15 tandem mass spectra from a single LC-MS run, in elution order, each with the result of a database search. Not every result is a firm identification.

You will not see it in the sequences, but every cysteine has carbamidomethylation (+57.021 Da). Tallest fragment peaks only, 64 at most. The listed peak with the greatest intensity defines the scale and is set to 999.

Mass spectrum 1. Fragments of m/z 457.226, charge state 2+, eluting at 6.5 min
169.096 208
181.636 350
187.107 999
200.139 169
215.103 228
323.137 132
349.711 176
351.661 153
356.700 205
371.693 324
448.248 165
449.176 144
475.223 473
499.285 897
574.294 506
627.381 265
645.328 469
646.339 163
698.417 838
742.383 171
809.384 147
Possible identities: {"NGPAVNEGR": 0.99}
Matched intensity: 29%; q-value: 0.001; Protein match: Uncharacterized vacuolar membrane protein YNL115C (YNL115C, P53925); Observed mass: 912.437 Da
Peak labels: 475.223 y4 | 574.294 y5 +V | 645.328 y6 +A | 742.383 y7 +P | 371.693 y7^2 | 323.137 b4-NH3

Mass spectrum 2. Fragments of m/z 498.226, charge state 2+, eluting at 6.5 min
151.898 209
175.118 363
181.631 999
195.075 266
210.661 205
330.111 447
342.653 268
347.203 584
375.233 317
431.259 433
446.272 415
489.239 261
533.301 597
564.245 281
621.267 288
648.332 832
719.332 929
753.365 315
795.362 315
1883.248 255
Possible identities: {"EAM(+15.99)DSVATR": 0.99}
Matched intensity: 41%; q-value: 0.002; Protein match: Phosphatidylethanolamine N-methyltransferase (CHO2, P05374); Observed mass: 994.437 Da
Peak labels: 175.118 y1 +R | 347.203 y3 +AT | 446.272 y4 +V | 533.301 y5 +S | 648.332 y6 +D | 795.362 y7 +M(+15.99) | 330.111 b3-H2O

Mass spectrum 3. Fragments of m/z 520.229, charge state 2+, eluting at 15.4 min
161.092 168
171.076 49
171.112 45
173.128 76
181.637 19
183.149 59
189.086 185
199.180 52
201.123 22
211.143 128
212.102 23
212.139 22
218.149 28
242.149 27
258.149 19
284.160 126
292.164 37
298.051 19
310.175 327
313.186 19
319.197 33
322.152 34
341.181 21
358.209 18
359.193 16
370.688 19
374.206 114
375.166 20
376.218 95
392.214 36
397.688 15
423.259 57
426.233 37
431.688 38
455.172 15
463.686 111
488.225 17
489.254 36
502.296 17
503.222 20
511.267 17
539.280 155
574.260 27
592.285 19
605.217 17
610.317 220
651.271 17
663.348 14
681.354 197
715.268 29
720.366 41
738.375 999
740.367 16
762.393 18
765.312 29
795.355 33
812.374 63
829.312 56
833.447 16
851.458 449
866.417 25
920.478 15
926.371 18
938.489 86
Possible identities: {"LPNYDDM(+15.99)R": 0.55, "another sequence or form": 0.45}
Observed mass: 1038.443 Da
Peak labels: 322.152 y2 +M(+15.99)R | 715.268 y5 +YDD | 829.312 y6 +N | 926.371 y7 +P | 463.686 y7^2 | 211.143 b2 +LP | 651.271 y5-CH4SO | 765.312 y6-CH4SO | 431.688 y7-CH4SO^2 | 455.172 y7-NH3^2 | 183.149 a2 | 488.225 precursor-CH4SO^2

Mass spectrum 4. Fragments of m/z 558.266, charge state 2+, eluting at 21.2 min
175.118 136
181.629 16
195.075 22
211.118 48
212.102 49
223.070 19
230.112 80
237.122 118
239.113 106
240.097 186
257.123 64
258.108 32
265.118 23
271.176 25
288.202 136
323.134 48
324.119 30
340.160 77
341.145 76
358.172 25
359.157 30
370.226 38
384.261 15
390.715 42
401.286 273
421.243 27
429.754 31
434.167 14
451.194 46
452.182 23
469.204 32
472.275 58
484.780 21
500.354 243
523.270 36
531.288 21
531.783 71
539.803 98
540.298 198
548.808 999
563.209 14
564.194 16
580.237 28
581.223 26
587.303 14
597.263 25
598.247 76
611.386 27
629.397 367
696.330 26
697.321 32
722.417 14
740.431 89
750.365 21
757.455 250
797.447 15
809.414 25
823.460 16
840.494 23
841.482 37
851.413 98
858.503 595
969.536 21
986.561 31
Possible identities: {"TYTYDPVEK": 0.65, "another sequence or form": 0.35}
Observed mass: 1114.517 Da
Peak labels: 472.275 y4 | 587.303 y5 +D | 750.365 y6 +Y | 851.413 y7 +T | 265.118 b2 +TY | 237.122 a2

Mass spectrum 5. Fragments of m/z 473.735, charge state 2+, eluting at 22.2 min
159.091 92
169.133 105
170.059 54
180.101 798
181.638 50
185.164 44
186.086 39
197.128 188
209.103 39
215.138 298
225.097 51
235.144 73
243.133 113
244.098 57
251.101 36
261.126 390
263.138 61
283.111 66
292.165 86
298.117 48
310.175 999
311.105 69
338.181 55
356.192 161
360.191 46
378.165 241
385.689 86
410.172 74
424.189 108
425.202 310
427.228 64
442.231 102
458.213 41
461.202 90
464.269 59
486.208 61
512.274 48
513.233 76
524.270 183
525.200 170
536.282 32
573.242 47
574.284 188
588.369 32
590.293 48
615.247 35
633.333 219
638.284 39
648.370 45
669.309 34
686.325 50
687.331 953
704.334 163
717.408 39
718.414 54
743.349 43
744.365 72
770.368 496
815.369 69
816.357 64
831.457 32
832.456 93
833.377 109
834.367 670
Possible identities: {"LENYAHSL": 0.90}
Matched intensity: 13%; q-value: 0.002; Protein match: Endoplasmic reticulum chaperone BiP (KAR2, P16474); Observed mass: 945.455 Da
Peak labels: 356.192 y3 +HSL | 427.228 y4 +A | 590.293 y5 +Y | 704.334 y6 +N | 833.377 y7 +E | 243.133 b2 +LE | 815.369 b7 | 338.181 y3-H2O | 686.325 y6-H2O | 816.357 y7-NH3 | 215.138 a2

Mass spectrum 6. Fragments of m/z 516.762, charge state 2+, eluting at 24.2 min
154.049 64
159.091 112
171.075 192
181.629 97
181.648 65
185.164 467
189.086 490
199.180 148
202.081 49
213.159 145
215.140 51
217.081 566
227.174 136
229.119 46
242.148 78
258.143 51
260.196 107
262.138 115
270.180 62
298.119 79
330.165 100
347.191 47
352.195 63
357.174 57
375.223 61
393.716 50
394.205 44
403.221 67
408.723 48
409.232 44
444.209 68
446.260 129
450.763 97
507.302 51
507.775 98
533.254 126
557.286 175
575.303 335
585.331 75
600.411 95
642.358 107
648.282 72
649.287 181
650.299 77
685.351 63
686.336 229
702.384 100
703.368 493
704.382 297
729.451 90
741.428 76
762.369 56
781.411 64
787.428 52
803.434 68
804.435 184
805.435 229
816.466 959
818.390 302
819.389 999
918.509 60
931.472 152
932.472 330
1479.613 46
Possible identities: {"TDLQEALDK": 0.99}
Matched intensity: 25%; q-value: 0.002; Protein match: Protein MEH1 (MEH1, Q02205); Observed mass: 1031.509 Da
Peak labels: 262.138 y2 +DK | 375.223 y3 +L | 446.260 y4 +A | 575.303 y5 +E | 408.723 y7^2 +LQ | 931.472 y8 +D | 217.081 b2 +TD | 330.165 b3 +L | 557.286 y5-H2O | 685.351 y6-H2O | 686.336 y6-NH3 | 189.086 a2 | 357.174 DLQ internal

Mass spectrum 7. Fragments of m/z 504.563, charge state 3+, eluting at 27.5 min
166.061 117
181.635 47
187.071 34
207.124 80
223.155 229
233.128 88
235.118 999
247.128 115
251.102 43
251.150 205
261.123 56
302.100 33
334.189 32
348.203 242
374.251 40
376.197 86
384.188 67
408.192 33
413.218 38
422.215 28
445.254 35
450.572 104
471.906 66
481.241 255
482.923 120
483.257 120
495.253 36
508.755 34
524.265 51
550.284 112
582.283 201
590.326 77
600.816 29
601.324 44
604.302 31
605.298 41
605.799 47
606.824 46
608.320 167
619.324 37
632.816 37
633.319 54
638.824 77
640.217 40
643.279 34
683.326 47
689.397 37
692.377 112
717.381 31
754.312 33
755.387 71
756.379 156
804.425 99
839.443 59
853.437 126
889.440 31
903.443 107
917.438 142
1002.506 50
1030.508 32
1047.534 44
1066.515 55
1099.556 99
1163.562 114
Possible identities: {"ADDYGWDVTDARK": 0.90}
Matched intensity: 8%; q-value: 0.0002; Protein match: Elongation factor 2 (EFT1, P32324); Observed mass: 1510.667 Da
Peak labels: 374.251 y3 +ARK | 590.326 y5 +TD | 689.397 y6 +V | 804.425 y7 +D | 1047.534 y9 +GW | 524.265 y9^2 | 605.799 y10^2 +Y | 187.071 b2 +AD | 302.100 b3 +D | 1030.508 y9-NH3

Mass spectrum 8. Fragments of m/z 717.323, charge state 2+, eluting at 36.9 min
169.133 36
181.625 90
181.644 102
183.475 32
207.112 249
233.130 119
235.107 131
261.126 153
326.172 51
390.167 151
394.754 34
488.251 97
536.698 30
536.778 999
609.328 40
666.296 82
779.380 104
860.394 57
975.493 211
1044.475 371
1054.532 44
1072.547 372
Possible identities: {"M(+15.99)LEPSGSYWGYK": 0.75, "another sequence or form": 0.25}
Observed mass: 1432.631 Da
Peak labels: 860.394 y7 | 1044.475 y9 +PS | 261.126 b2 +M(+15.99)L | 390.167 b3 +E | 326.172 b3-CH4SO | 233.130 a2

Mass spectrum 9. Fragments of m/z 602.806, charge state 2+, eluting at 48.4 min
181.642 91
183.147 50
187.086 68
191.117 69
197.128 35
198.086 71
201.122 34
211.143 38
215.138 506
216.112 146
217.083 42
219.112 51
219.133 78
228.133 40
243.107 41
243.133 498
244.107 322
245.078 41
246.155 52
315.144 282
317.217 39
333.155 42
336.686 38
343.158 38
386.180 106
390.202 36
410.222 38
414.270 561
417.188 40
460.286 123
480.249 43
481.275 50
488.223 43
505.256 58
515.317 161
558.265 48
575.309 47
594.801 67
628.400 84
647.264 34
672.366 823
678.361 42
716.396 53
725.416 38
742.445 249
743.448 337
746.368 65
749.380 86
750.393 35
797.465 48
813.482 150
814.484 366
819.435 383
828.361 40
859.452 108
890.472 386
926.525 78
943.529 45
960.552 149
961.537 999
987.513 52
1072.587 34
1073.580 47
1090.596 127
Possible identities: {"GWAAFPDTLAR": 0.99}
Matched intensity: 31%; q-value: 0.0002; Protein match: NADPH dehydrogenase 2 (OYE2, Q03558); Observed mass: 1203.597 Da
Peak labels: 246.155 y2 +AR | 460.286 y4 +TL | 575.309 y5 +D | 672.366 y6 +P | 336.686 y6^2 | 819.435 y7 +F | 410.222 y7^2 | 890.472 y8 +A | 244.107 b2 +GW | 315.144 b3 +A | 386.180 b4 +A | 828.361 b8-H2O | 216.112 a2

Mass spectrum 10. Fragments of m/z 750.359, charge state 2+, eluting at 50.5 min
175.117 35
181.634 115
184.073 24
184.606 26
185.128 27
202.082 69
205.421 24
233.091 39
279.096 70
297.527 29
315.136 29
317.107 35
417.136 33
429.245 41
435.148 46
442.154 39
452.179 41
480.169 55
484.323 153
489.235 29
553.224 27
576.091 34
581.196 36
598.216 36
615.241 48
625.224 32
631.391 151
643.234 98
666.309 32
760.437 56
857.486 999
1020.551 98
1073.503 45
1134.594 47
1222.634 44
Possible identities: {"YDSNYPEFPVLR": 0.99}
Matched intensity: 75%; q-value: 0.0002; Protein match: V-type proton ATPase catalytic subunit A (VMA1, P17255); Observed mass: 1498.703 Da
Peak labels: 175.117 y1 +R | 484.323 y4 +PVL | 631.391 y5 +F | 760.437 y6 +E | 857.486 y7 +P | 429.245 y7^2 | 1020.551 y8 +Y | 1134.594 y9 +N | 279.096 b2 +YD | 480.169 b4 +SN | 643.234 b5 +Y | 625.224 b5-H2O | 452.179 a4 | 615.241 a5 | 184.073 SN-H2O internal | 202.082 SN internal | 317.107 DSN internal

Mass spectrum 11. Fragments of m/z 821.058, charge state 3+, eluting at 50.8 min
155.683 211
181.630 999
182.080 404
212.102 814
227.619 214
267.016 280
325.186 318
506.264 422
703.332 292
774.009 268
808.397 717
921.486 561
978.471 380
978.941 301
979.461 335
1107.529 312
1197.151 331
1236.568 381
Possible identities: {"LNSHDQIIADEYQNTNVPNIY": 0.90}
Matched intensity: 57%; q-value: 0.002; Protein match: Glutathione reductase (GLR1, P41921); Observed mass: 2460.152 Da
Peak labels: 182.080 y1 +Y | 506.264 y4 +PNI | 808.397 b7 | 921.486 b8 +I | 1107.529 b10 +AD | 1236.568 b11 +E | 978.471 b17^2 | 212.102 PN internal | 325.186 PNI internal

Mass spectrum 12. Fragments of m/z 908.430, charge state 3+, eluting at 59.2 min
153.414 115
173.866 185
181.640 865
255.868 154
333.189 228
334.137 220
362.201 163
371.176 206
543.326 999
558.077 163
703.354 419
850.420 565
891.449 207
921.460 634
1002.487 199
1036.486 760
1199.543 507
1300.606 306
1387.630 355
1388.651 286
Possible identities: {"IKEDFLQQNGYSTYDAFCPIWK": 0.90}
Matched intensity: 69%; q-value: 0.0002; Protein match: V-type proton ATPase catalytic subunit A (VMA1, P17255); Observed mass: 2722.268 Da
Peak labels: 333.189 y2 +WK | 543.326 y4 +PI | 703.354 y5 +C | 850.420 y6 +F | 921.460 y7 +A | 1036.486 y8 +D | 1199.543 y9 +Y | 1300.606 y10 +T | 1387.630 y11 +S | 334.137 DAF internal | 371.176 CPI internal

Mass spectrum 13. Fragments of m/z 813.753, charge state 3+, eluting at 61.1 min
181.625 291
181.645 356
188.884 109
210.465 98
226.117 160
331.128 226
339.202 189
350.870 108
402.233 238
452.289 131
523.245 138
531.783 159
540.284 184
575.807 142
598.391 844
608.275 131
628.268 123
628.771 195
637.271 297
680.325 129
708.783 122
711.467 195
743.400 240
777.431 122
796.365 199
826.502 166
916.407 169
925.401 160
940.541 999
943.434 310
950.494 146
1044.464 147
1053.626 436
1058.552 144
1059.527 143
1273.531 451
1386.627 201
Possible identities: {"NAHGVETSFTNDLLNDLPQLIK": 0.90}
Matched intensity: 61%; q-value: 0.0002; Protein match: Cystathionine gamma-lyase (CYS3, P31373); Observed mass: 2438.237 Da
Peak labels: 598.391 y5 | 711.467 y6 +L | 826.502 y7 +D | 940.541 y8 +N | 1053.626 y9 +L | 608.275 b6 | 796.365 b8 +TS | 943.434 b9 +F | 1044.464 b10 +T | 1273.531 b12 +ND | 637.271 b12^2 | 1386.627 b13 +L | 925.401 b9-H2O | 628.268 b12-H2O^2 | 628.771 b12-NH3^2 | 226.117 PQ internal | 339.202 LPQ internal

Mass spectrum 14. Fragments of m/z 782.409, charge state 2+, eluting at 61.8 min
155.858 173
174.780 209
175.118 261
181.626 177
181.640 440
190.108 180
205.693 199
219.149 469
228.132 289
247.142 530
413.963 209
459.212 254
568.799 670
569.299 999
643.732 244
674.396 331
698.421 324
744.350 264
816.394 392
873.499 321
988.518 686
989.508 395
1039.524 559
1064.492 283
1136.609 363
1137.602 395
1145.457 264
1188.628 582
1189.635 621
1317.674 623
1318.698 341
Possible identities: {"VFESLDQAWSLLR": 0.99}
Matched intensity: 37%; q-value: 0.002; Protein match: V-type proton ATPase subunit B (VMA2, P16140); Observed mass: 1562.803 Da
Peak labels: 175.118 y1 +R | 674.396 y5 | 873.499 y7 +QA | 988.518 y8 +D | 1188.628 y10 +SL | 1317.674 y11 +E | 247.142 b2 +VF | 219.149 a2 | 1189.635 y10 13C

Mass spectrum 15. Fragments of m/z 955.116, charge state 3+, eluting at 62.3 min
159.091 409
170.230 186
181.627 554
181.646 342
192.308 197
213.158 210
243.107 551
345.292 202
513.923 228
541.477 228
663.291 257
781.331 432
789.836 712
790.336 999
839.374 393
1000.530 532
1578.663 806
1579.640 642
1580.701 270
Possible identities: {"VILDTGSSNLWVPSNECGSLACFLHS": 0.60, "another sequence or form": 0.40}
Observed mass: 2862.326 Da
Peak labels: 243.107 y2 +HS | 663.291 y5 +CFL | 1578.663 y14 | 789.836 y14^2 | 839.374 y15^2 +V | 213.158 b2 +VI | 1000.530 b10 | 159.091 W immonium | 790.336 y14^2 13C

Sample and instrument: The sample material stems from Saccharomyces cerevisiae. The study asks which proteins, especially retromer cargoes, accumulate in the vacuole when the retromer subunit Vps35 is missing. Vacuoles were isolated from wild-type and vps35 deletion budding yeast grown to stationary phase and compared by label-free proteomics. Sample conditions: strain: BY4741; material: isolated vacuoles; genotype: wild type; time: stationary phase. Proteins were cut into peptides with trypsin. MS instrument: Orbitrap Eclipse | fragmentation: HCD.